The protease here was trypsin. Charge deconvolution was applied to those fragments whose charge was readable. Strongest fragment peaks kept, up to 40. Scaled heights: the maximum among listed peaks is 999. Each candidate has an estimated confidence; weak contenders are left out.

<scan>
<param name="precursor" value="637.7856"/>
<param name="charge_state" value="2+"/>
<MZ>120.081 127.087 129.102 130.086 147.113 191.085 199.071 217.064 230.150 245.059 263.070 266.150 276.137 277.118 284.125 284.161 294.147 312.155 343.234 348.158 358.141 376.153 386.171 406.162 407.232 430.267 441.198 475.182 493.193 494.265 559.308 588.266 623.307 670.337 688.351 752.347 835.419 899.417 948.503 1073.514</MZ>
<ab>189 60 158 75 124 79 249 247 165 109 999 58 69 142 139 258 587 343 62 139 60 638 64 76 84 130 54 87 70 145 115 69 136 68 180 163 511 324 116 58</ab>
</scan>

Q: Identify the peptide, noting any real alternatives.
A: {"M[+15.9949]DIFEESIM[+15.9949]K": "confident"}

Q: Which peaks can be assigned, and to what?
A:
immonium F: 120.081
y1-H2O: 129.102
y1-NH3: 130.086
y1: 147.113
b2-CH4SO: 199.071
y2-CH4SO: 230.150
b2-H2O: 245.059
b2: 263.070
y2-H2O: 276.137
y2-NH3: 277.118
y2: 294.147
y5++: 312.155
y3-CH4SO: 343.234
a3: 348.158
b3-H2O: 358.141
b3: 376.153
FEE internal: 406.162
y3: 407.232
y4-CH4SO: 430.267
FEES internal: 493.193
y4: 494.265
y5-CH4SO: 559.308
b5-CH4SO: 588.266
y5: 623.307
y6-CH4SO: 688.351
y6: 752.347
y7-CH4SO: 835.419
y7: 899.417
y8-CH4SO: 948.503